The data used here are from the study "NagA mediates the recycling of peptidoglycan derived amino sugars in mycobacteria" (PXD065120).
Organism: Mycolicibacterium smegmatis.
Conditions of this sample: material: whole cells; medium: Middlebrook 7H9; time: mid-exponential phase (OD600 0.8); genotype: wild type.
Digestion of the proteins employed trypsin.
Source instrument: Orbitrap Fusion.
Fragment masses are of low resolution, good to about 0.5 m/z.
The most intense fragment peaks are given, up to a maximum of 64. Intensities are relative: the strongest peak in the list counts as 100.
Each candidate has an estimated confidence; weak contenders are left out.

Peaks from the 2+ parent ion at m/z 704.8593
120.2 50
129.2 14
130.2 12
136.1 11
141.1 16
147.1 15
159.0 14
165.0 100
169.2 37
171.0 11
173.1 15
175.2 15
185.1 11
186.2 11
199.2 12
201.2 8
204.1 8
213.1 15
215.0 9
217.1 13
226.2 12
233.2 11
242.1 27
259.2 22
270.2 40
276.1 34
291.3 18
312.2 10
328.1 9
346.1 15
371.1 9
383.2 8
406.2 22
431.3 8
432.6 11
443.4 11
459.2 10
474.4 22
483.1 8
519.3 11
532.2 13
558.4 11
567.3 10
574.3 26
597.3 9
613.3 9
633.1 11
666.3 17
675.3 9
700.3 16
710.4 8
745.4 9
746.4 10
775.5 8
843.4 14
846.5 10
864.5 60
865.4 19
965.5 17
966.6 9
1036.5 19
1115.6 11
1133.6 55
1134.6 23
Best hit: FQPATPTFLN[Deamidated]SGK
Confidence in the match: confident, 99%
Molecular formula: C65H97N15O20; Calculated mass: 1407.7034 Da; Share of listed intensity explained: 34%; Cleavages seen: 10 of 12; Protein match: Ribonucleoside-diphosphate reductase subunit alpha 1 (nrdE1, P0CG99); Position in protein: 165-177; Residues whose order the peaks leave open: F1-Q2, P6-T7
Fragment ions: 129.2 y1-H2O; 147.1 y1; 204.1 y2; 276.1 b2; 291.3 y3; 406.2 y4; 483.1 y9(2+); 519.3 y5; 567.3 y11(2+); 666.3 y6; 846.5 y8-H2O; 864.5 y8; 865.4 y8 iso1; 965.5 y9; 966.6 y9 iso1; 1036.5 y10; 1115.6 y11-H2O; 1133.6 y11; 1134.6 y11 iso1